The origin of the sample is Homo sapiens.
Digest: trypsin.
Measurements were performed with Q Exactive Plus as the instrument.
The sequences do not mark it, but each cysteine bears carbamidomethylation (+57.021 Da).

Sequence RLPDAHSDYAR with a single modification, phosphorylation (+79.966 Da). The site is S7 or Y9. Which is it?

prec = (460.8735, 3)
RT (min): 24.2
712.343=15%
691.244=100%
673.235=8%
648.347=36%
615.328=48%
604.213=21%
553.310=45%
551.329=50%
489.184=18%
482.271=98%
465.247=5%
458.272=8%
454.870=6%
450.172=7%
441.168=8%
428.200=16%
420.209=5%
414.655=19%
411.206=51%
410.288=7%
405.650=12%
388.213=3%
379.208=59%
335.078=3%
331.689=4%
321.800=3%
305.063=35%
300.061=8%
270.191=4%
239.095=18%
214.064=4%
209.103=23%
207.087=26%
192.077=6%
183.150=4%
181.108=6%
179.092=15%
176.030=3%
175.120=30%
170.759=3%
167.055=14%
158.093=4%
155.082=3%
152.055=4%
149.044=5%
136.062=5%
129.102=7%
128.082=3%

The modification is on Y9: RLPDAHSDY[+79.9663]AR. Placement on Y9 fits y3 at 489.184 and y4 at 604.213; placement on S7 does not.

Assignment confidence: near certain
Marked peaks: 158.093 -> y1-17; 175.120 -> y1; 181.108 -> int. AH-28; 209.103 -> int. AH; 270.191 -> b2; 405.650 -> y6-18(2+); 414.655 -> y6(2+); 441.168 -> y7-18(2+); 450.172 -> y7(2+); 454.870 -> precursor-18(3+); 465.247 -> b4-17; 482.271 -> b4; 489.184 -> y3; 553.310 -> b5; 604.213 -> y4; 673.235 -> y5-18; 691.244 -> y5